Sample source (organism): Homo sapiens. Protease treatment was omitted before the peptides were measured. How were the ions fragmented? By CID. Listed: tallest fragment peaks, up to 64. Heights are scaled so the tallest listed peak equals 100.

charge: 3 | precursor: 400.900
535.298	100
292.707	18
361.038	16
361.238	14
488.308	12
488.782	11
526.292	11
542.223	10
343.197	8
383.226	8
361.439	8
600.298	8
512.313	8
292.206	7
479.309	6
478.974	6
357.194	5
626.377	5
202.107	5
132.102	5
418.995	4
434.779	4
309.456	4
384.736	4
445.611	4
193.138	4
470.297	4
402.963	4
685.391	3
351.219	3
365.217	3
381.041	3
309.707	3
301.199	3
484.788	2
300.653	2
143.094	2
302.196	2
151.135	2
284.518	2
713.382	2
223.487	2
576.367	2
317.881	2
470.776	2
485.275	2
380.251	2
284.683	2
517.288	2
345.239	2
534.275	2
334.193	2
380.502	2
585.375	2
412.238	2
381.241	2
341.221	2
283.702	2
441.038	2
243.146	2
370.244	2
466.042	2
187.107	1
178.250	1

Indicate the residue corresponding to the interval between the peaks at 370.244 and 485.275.
Here the gap is 115.031, a match for aspartate (D) with its residue mass of 115.027.

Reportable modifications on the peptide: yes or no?
The answer is no.

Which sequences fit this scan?
KQLDDLKVEL
Certainty: high

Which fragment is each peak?
mz,ion
132.10,y1
300.65,b5^2+
301.20,y5^2+
357.19,b6^2+
370.24,b3
412.24,b7-18^2+
470.30,y4-18
470.78,b8^2+
485.28,b4
488.31,y4
526.29,b9-18^2+
535.30,b9^2+
600.30,b5
685.39,a6
713.38,b6